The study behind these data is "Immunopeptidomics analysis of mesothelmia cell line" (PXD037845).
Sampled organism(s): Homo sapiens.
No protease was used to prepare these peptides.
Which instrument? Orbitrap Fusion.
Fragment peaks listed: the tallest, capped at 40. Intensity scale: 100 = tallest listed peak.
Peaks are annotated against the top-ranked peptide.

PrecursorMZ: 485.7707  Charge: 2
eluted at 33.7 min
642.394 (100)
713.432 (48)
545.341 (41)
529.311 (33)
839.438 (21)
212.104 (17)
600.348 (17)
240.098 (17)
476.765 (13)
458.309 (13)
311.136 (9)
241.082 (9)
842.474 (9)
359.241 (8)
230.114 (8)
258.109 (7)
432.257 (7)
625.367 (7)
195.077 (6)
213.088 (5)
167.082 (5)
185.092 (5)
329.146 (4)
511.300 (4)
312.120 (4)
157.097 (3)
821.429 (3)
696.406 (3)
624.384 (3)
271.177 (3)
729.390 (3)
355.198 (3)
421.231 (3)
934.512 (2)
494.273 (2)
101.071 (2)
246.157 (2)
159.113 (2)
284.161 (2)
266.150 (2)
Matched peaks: 359.241 y3 +ARI, 458.309 y4 +V, 545.341 y5 +S, 642.394 y6 +P, 713.432 y7 +A, 842.474 y8 +E, 258.109 b2 +QE, 329.146 b3 +A, 839.438 b8, 271.177 y2-NH3, 624.384 y6-H2O, 625.367 y6-NH3, 696.406 y7-NH3, 240.098 b2-H2O, 241.082 b2-NH3, 311.136 b3-H2O, 312.120 b3-NH3, 821.429 b8-H2O, 101.071 a1, 230.114 a2, 476.765 precursor-H2O²⁺, 157.097 internal-PS-CO, 167.082 internal-PS-H2O, 185.092 internal-PS, 266.150 internal-PSV-H2O, 284.161 internal-PSV, 355.198 internal-APSV, 511.300 internal-PSVAR
Proposed sequence: QEAPSVARI
Confidence in the match: 99%
Next best: -
Elemental formula: C41H71N13O14; Calculated mass: 969.5243 Da; Protein match: Stromal interaction molecule 2 (STIM2, Q9P246); Organism: Homo sapiens; Order not shown by the fragments: A7-R8